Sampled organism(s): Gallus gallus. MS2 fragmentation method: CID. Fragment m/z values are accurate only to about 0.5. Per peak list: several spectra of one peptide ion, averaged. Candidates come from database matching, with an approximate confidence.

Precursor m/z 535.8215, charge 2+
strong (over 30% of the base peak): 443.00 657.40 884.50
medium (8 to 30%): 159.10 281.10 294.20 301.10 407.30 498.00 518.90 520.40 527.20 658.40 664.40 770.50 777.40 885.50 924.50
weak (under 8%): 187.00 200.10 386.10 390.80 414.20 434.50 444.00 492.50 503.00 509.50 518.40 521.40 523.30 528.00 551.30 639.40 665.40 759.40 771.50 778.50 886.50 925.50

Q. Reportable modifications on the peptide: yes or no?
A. No, none.

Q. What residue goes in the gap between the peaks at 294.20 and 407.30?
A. With a residue mass of 113.08, leucine or isoleucine (L/I) matches the gap of 113.10.

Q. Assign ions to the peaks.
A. {"159.10": "a2", "187.00": "b2", "294.20": "y2", "301.10": "b3", "407.30": "y3", "414.20": "b4", "443.00": "y7^2+", "492.50": "y8^2+", "520.40": "y4", "521.40": "y4 13C", "523.30": "a5", "551.30": "b5", "639.40": "y5-H2O", "657.40": "y5", "658.40": "y5 13C", "664.40": "b6", "665.40": "b6 13C", "759.40": "b7-H2O", "770.50": "y6", "771.50": "y6 13C", "777.40": "b7", "778.50": "b7 13C", "884.50": "y7", "885.50": "y7 13C", "924.50": "b8", "925.50": "b8 13C"}

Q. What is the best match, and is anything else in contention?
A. SVNIHLLFK
Confidence in the match: 0.99

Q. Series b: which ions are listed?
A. b2, b3, b4, b5, b6, b7 and b8.

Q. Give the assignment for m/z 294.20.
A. At m/z 294.20: y2, corresponding to the last 2 residues (FK), charge 1+.